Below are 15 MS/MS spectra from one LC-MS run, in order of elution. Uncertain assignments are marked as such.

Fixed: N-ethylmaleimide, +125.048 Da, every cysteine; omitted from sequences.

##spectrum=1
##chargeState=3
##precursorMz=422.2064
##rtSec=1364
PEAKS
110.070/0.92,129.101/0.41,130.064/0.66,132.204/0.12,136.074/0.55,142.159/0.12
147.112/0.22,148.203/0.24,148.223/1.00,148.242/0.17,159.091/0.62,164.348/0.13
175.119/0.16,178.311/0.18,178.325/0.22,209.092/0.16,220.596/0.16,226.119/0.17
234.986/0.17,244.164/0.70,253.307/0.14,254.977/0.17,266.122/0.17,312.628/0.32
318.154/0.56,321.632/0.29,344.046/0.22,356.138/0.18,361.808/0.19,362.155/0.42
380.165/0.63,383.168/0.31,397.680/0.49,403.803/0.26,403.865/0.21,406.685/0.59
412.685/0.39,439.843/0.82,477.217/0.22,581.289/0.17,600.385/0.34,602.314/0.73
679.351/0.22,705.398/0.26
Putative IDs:
- HQNPWTEQPK [0.99]
Bond coverage: 6 of 9
Peak identities:
110.070 immonium H
602.314 y5
244.164 y2
380.165 b3
159.091 immonium W
362.155 b3-H2O
129.101 y1-H2O
147.112 y1
477.217 b4
266.122 b2

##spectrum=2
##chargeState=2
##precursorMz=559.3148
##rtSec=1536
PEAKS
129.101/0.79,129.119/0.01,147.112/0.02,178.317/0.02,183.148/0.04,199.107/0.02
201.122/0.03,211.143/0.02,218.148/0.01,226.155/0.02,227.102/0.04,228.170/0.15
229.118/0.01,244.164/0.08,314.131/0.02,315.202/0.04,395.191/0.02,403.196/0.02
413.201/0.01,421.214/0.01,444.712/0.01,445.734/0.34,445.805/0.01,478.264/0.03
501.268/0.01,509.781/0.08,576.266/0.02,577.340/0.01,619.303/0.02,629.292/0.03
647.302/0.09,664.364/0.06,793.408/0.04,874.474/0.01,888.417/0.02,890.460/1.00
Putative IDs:
- VKPESVYAPK [0.99]
Bond coverage: 9 of 9
Peak identities:
890.460 y8
129.101 y1-H2O
445.734 y8²⁺
228.170 b2
647.302 internal-PESVYA
509.781 y9²⁺
244.164 y2
664.364 y6
793.408 y7
227.102 internal-PE
315.202 y3
478.264 y4
314.131 internal-PES
199.107 internal-PE-CO
576.266 internal-PESVY
147.112 y1
226.155 y2-H2O
211.143 b2-NH3
501.268 y9-NH3²⁺
413.201 internal-PESV
874.474 b8
577.340 y5

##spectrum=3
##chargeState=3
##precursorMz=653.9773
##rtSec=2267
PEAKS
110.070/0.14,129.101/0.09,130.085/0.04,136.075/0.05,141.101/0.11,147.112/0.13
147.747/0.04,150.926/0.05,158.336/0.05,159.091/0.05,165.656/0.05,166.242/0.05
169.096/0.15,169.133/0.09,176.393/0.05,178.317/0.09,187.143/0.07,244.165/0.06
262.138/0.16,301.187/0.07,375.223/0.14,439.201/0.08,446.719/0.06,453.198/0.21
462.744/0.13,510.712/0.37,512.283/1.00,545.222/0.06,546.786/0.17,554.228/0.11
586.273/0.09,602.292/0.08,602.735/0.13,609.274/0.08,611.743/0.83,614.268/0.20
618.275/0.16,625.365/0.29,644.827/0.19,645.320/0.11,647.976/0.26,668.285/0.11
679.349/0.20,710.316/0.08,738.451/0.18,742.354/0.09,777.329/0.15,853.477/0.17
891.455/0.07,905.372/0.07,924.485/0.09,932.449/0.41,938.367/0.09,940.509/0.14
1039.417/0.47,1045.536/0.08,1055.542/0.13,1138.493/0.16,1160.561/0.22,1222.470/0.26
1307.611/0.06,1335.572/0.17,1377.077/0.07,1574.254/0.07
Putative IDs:
- (-18.01)-EEVHHYQDSDLLPNGPK [0.65]
Peak identities:
512.283 y5
611.743 b10²⁺
510.712 b8²⁺
625.365 y6
1222.470 b10
647.976 prec-H2O³⁺
453.198 b7²⁺
614.268 b5
738.451 y7
853.477 y8
1335.572 b11
777.329 b6
110.070 immonium H
940.509 y9
147.112 y1
602.735 b10-H2O²⁺
1055.542 y10
668.285 b11²⁺
554.228 b9²⁺
129.101 y1-H2O
586.273 a5
742.354 y13²⁺
301.187 y3
244.165 y2
545.222 b9-H2O²⁺
136.075 immonium Y
130.085 y1-NH3

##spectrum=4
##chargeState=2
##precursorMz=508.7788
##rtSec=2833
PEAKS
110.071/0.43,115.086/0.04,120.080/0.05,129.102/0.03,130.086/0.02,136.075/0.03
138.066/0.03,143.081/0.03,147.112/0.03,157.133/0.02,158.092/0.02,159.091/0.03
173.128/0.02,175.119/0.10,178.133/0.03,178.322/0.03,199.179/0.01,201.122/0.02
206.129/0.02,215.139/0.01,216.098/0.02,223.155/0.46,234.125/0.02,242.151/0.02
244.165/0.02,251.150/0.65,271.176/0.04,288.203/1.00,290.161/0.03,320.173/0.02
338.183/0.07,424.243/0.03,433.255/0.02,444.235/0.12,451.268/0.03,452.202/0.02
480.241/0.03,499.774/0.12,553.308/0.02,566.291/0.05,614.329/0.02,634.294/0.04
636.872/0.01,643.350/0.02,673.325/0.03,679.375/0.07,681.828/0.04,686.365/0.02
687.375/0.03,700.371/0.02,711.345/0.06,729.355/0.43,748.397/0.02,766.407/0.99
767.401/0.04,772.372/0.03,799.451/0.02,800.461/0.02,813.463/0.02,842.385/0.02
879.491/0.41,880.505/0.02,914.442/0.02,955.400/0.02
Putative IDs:
- HLSLYDIR [0.99]
Bond coverage: 7 of 7
Peak identities:
288.203 y2
766.407 y6
251.150 b2
223.155 a2
729.355 b6
110.071 immonium H
879.491 y7
499.774 prec-H2O²⁺
175.119 y1
338.183 b3
679.375 y5
711.345 b6-H2O
566.291 y4
271.176 y2-NH3
136.075 immonium Y
451.268 b4
748.397 y6-H2O
320.173 b3-H2O
158.092 y1-NH3
201.122 internal-LS
614.329 b5
433.255 b4-H2O
173.128 internal-LS-CO

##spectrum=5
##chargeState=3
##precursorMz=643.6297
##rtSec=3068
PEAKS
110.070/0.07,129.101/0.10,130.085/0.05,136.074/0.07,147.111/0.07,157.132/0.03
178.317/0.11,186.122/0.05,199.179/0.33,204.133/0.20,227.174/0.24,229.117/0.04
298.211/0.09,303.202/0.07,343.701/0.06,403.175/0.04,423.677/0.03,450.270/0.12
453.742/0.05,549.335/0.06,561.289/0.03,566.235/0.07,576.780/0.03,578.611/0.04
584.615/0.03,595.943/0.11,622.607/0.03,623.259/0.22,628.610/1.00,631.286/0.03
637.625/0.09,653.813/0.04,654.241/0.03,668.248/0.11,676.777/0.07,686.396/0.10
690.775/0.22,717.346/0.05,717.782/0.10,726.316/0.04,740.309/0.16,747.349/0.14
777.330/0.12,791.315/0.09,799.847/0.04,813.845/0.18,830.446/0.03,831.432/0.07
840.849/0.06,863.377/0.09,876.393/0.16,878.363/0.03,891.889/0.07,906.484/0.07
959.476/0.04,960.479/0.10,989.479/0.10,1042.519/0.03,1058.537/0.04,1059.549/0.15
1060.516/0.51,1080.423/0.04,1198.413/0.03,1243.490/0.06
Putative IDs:
- RDMYGP(+15.99)GCGYHVFVGK selected as M+2 [0.90]
Bond coverage: 10 of 15
Peak identities:
623.259 b5
204.133 y2
450.270 y4
686.396 y6
129.101 y1-H2O
147.111 y1
110.070 immonium H
566.235 b4
136.074 immonium Y
906.484 y8
303.202 y3
343.701 y6²⁺
549.335 y5
130.085 y1-NH3
453.742 y8²⁺
186.122 y2-H2O
403.175 b3

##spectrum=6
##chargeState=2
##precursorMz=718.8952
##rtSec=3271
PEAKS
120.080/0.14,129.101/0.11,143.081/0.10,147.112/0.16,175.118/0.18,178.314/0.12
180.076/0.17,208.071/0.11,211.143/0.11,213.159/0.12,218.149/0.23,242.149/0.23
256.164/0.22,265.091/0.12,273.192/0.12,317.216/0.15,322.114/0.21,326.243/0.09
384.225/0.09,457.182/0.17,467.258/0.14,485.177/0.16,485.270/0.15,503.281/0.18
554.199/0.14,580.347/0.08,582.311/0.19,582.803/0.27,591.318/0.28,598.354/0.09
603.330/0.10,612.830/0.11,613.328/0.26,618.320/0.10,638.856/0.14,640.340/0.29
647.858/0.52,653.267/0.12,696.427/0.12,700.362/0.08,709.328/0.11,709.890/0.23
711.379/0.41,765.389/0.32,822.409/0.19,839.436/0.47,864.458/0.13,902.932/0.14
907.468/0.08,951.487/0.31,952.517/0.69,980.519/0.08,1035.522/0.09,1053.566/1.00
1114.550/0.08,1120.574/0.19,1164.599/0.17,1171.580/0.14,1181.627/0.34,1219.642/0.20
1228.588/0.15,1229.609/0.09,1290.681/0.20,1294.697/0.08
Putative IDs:
- AALQTLQAHADVAK [0.99]
Bond coverage: 11 of 13
Peak identities:
1053.566 y10
952.517 y9
647.858 y12²⁺
839.436 y8
711.379 y7
1181.627 y11
640.340 y6
591.318 y11²⁺
582.803 y11-NH3²⁺
709.890 prec-H2O²⁺
242.149 internal-LQ
218.149 y2
256.164 b3
1219.642 b12
1290.681 b13
822.409 y8-NH3
582.311 y11-H2O²⁺
1120.574 b11
503.281 y5
1164.599 y11-NH3
147.112 y1
485.270 b5
317.216 y3
467.258 b5-H2O
638.856 y12-H2O²⁺
129.101 y1-H2O
143.081 b2
598.354 b6
384.225 b4
1294.697 y12
580.347 b6-H2O

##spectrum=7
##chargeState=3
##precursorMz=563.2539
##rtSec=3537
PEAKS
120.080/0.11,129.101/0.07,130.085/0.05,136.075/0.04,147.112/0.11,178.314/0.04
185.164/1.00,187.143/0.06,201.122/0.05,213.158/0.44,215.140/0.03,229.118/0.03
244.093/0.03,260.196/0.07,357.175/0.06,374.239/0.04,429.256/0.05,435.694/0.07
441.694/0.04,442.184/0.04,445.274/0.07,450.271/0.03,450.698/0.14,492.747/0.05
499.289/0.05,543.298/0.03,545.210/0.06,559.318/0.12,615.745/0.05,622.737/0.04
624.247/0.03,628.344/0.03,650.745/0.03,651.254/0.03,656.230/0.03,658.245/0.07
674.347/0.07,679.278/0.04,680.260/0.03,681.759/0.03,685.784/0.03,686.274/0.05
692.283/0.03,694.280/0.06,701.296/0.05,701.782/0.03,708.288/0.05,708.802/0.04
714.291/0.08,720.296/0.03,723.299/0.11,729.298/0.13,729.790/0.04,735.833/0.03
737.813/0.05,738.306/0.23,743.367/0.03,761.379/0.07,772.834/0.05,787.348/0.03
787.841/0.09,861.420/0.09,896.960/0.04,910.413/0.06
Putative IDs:
- IVLDQSAFSDNANLK + an iron(III) ion in place of three protons (+52.911 Da) (site open) [0.90]
Peak identities:
185.164 a2
213.158 b2
738.306 y13²⁺
729.298 y13-H2O²⁺
559.318 y5
147.112 y1
120.080 immonium F
787.841 y14²⁺
445.274 y4
129.101 y1-H2O
674.347 y6
260.196 y2
761.379 y7
130.085 y1-NH3
729.790 y13-NH3²⁺
374.239 y3
681.759 y12²⁺
743.367 y7-H2O

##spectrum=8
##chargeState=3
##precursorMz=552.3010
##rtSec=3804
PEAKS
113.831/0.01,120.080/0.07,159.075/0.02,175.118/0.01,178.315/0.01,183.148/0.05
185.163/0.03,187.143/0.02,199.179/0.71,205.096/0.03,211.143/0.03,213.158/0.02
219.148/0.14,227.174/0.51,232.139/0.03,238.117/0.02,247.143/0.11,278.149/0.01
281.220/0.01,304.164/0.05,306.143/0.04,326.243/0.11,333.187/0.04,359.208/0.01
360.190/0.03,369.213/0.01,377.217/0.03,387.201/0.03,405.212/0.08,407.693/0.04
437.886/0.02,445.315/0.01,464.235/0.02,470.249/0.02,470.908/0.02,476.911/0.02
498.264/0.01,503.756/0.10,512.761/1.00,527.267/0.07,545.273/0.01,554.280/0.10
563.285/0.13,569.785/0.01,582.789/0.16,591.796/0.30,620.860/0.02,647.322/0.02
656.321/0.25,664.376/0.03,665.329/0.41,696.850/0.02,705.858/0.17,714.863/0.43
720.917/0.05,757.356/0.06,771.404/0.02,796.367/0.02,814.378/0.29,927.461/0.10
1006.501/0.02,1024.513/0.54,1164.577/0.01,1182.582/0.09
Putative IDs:
- LIVFGTPLGTEGHTGR [0.99]
Bond coverage: 14 of 15
Peak identities:
512.761 y10²⁺
199.179 a2
1024.513 y10
227.174 b2
714.863 y14²⁺
665.329 y13²⁺
591.796 y12²⁺
814.378 y8
705.858 y14-H2O²⁺
582.789 y12-H2O²⁺
219.148 internal-VF-CO
563.285 y11²⁺
326.243 b3
247.143 internal-VF
554.280 y11-H2O²⁺
927.461 y9
503.756 y10-H2O²⁺
1182.582 y12
405.212 internal-VFGT
527.267 y5
120.080 immonium F
757.356 y7
304.164 internal-VFG
183.148 internal-PL-CO
333.187 y3
306.143 internal-FGT
407.693 y8²⁺
211.143 internal-PL
205.096 internal-FG
185.163 internal-IV-CO
232.139 y2
1006.501 y10-H2O
470.249 y4
464.235 y9²⁺
213.158 internal-IV
476.911 y14³⁺
771.404 y15²⁺
796.367 y8-H2O
159.075 internal-GT
1164.577 y12-H2O
175.118 y1
369.213 internal-GTPL

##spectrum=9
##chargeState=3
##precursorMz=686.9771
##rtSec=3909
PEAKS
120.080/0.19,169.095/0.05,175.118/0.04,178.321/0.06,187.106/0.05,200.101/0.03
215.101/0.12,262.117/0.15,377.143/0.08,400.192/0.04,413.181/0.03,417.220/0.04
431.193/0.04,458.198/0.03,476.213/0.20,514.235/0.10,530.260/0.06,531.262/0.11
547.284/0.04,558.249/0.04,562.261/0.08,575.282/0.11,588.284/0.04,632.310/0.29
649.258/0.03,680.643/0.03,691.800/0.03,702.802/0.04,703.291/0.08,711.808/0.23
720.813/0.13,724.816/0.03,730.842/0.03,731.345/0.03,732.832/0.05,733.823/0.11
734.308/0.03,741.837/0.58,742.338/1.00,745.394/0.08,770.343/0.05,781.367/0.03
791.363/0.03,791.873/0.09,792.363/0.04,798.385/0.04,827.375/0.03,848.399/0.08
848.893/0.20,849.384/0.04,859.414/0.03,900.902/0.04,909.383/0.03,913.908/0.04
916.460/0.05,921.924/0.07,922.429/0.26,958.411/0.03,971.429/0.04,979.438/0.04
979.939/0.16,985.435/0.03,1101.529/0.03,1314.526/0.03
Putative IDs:
- VDFNVPFDGQGNITNNQR plus an aluminium ion in place of three protons (+23.958 Da), site not determined [0.90]
Peak identities:
632.310 y5
476.213 b4
120.080 immonium F
215.101 b2
531.262 y4
733.823 y13-H2O²⁺
575.282 b5
514.235 y4-NH3
745.394 y6
377.143 internal-DFN
187.106 a2
916.460 y8
400.192 y3-NH3
175.118 y1
913.908 y16-H2O²⁺
971.429 y17-H2O²⁺
558.249 b5-NH3
417.220 y3
849.384 y15²⁺
792.363 y14²⁺
547.284 a5
1314.526 b12
1101.529 y10
458.198 b4-H2O
734.308 y13-NH3²⁺

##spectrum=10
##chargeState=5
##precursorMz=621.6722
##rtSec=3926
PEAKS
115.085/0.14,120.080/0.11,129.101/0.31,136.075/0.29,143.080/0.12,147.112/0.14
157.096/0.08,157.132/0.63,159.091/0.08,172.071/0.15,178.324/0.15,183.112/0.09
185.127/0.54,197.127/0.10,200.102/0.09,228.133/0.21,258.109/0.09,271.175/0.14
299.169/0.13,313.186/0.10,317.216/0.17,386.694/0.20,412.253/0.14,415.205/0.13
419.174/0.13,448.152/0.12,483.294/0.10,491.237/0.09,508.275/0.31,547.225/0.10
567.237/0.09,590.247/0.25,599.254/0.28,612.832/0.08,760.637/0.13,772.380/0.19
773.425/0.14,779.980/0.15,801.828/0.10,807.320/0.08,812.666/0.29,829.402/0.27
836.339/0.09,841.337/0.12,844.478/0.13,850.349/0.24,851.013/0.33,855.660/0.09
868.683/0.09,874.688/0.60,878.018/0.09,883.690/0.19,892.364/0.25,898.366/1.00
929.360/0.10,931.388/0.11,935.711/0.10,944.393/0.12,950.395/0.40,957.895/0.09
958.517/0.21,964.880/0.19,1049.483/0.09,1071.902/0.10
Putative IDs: no confident match

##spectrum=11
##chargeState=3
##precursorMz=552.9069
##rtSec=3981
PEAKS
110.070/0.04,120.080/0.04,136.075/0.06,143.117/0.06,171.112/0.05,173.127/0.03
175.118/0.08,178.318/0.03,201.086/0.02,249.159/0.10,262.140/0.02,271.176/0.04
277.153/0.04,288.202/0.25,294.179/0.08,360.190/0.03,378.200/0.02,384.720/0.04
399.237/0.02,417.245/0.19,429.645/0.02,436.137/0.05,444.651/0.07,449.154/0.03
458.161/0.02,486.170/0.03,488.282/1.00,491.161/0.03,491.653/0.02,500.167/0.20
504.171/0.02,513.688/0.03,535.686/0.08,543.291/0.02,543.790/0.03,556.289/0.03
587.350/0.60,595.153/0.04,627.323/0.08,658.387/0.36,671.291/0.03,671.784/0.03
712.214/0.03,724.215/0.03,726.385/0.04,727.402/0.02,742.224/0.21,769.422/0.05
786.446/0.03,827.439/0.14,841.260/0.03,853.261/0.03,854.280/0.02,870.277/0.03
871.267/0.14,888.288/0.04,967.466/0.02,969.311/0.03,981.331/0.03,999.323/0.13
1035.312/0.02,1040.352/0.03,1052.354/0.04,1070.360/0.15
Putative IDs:
- VSEPEFEQAVAEIR + an iron(III) ion in place of three protons (+52.911 Da) (site open) [0.90]
Peak identities:
488.282 y4
587.350 y5
658.387 y6
288.202 y2
742.224 b6
417.245 y3
1070.360 b9
871.267 b7
999.323 b8
175.118 y1
294.179 y5²⁺
143.117 internal-AV-CO
769.422 y7-NH3
171.112 internal-AV
1052.354 b9-H2O
271.176 y2-NH3
595.153 b5
120.080 immonium F
384.720 y7-H2O²⁺
786.446 y7
671.291 y11²⁺
853.261 b7-H2O
724.215 b6-H2O
201.086 internal-AE
399.237 y3-H2O

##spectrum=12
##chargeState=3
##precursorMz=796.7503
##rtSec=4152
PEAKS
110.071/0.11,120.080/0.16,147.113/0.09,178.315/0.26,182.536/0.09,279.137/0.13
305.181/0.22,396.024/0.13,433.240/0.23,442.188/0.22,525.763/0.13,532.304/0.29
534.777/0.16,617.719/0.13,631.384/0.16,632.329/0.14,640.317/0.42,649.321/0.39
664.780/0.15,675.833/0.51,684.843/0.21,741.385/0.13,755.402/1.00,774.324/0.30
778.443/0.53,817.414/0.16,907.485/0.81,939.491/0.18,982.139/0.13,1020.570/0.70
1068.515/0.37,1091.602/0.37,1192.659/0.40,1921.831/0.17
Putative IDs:
- LVRGEAEPSEQTALEFVVQSAK [0.99]
Bond coverage: 13 of 21
Peak identities:
755.402 b7
907.485 y8
1020.570 y9
778.443 y7
675.833 b13-H2O²⁺
640.317 b12-H2O²⁺
1192.659 y11
649.321 b12²⁺
1091.602 y10
1068.515 b10
532.304 y5
433.240 y4
305.181 y3
684.843 b13²⁺
939.491 b9
120.080 immonium F
534.777 b10²⁺
817.414 y15²⁺
631.384 y6
741.385 b14²⁺
525.763 b10-H2O²⁺
147.113 y1

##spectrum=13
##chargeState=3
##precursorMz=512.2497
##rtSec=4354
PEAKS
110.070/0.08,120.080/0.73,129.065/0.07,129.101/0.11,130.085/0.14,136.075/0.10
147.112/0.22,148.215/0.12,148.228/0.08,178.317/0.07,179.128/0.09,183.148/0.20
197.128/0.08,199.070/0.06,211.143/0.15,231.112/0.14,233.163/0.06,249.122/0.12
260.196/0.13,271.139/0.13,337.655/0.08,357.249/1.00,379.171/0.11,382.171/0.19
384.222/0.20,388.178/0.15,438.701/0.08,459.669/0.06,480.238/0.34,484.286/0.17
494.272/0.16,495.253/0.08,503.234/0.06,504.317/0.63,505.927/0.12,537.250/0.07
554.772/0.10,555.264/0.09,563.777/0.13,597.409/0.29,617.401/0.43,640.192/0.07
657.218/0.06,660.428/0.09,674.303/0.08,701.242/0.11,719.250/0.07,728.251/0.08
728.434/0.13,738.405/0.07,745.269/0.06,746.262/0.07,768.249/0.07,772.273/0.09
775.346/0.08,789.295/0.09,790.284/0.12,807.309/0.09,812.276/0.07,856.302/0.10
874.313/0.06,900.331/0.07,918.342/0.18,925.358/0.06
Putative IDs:
- EFTTTDAQLFPIK with an aluminium ion in place of three protons (+23.958 Da); the site is not settled [0.90]
Peak identities:
357.249 y3
120.080 immonium F
504.317 y4
617.401 y5
147.112 y1
183.148 internal-PI-CO
918.342 b8
211.143 internal-PI
231.112 internal-FT-H2O
130.085 y1-NH3
260.196 y2
728.434 y6-NH3
790.284 b7
249.122 internal-FT
701.242 b6-H2O
129.101 y1-H2O
179.128 y3²⁺
772.273 b7-H2O
900.331 b8-H2O
719.250 b6

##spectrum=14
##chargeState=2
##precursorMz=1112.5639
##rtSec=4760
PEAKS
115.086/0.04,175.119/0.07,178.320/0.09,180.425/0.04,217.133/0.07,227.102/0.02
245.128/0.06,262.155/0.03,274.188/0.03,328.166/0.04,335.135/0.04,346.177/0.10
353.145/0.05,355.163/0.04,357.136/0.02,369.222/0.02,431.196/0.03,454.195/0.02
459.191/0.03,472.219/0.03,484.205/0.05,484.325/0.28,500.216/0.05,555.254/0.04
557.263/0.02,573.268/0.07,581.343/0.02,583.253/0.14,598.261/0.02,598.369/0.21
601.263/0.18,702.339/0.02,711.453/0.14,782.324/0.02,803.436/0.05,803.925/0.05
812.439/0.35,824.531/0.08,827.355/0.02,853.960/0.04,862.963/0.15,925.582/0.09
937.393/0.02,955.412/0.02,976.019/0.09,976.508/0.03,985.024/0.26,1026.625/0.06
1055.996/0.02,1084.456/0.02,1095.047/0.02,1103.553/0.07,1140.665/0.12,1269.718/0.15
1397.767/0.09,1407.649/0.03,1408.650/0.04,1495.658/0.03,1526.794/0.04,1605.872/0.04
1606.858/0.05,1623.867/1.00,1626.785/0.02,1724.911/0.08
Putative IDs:
- DGT(-18.01)PFTPEQENTTLLNPLVR [0.50]
- D(-18.01)GTPFTPEQENTTLLNPLVR [0.40]
Same sequence; the site is what is uncertain.
Peak identities (first sequence):
1623.867 y14
812.439 y14²⁺
484.325 y4
985.024 y17²⁺
598.369 y5
601.263 b6
862.963 y15²⁺
1269.718 y11
583.253 b6-H2O
711.453 y6
1140.665 y10
346.177 internal-PFT
1397.767 y12
925.582 y8
976.019 y17-H2O²⁺
824.531 y7
1724.911 y15
217.133 internal-PF-CO
1103.553 prec-H2O²⁺
573.268 a6
175.119 y1
1026.625 y9
245.128 internal-PF
803.436 y14-H2O²⁺
803.925 y14-NH3²⁺
500.216 b5
1606.858 y14-NH3
353.145 b4
484.205 internal-PEQE
853.960 y15-H2O²⁺
1526.794 y13
328.166 internal-T(-18.01)PF
335.135 b4-H2O
355.163 internal-PEQ
1605.872 y14-H2O
274.188 y2
472.219 a5
976.508 y17-NH3²⁺
1495.658 b14-H2O
937.393 b9-H2O
1626.785 b15
827.355 b8
955.412 b9
1084.456 b10
227.102 internal-PE
581.343 y5-NH3

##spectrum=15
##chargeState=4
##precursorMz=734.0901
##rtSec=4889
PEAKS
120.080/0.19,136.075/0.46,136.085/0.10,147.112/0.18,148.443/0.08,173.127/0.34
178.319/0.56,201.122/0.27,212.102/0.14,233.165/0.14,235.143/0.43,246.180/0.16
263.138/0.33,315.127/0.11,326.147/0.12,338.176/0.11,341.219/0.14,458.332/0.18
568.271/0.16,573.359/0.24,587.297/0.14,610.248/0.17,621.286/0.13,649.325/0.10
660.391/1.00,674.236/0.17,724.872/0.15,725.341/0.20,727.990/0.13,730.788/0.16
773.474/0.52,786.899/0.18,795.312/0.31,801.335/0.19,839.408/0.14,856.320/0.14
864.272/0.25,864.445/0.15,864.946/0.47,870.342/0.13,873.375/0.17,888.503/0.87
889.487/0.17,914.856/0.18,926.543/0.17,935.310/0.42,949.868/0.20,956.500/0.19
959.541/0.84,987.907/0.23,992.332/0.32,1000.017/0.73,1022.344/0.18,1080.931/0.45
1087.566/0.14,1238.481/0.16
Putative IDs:
- YVGSFEQASPNNIEVGTQADLSDLVVK plus an iron(III) ion in place of three protons (+52.911 Da), site not determined [0.90]
Peak identities:
660.391 y6
888.503 y8
959.541 y9
1000.017 y19²⁺
773.474 y7
136.075 immonium Y
235.143 a2
935.310 b8
173.127 y3²⁺
263.138 b2
201.122 internal-LS
864.272 b7
573.359 y5
956.500 y18²⁺
120.080 immonium F
1022.344 b9
458.332 y4
147.112 y1
246.180 y2
568.271 internal-PNNIE
212.102 internal-PN
326.147 internal-PNN
315.127 internal-QAD

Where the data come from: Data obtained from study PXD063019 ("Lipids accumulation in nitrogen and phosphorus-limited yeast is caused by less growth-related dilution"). The study's record names Yarrowia lipolytica and Rhodotorula toruloides. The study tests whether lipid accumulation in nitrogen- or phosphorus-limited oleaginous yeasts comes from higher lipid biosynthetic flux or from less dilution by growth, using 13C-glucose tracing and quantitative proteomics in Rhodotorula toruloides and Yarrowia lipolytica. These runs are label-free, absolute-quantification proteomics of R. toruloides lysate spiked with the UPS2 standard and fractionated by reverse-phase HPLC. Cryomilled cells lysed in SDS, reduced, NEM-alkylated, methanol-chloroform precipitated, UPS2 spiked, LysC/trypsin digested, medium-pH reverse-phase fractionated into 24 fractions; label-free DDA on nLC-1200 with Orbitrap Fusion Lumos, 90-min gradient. The protease here was trypsin. The data were collected using HCD fragmentation.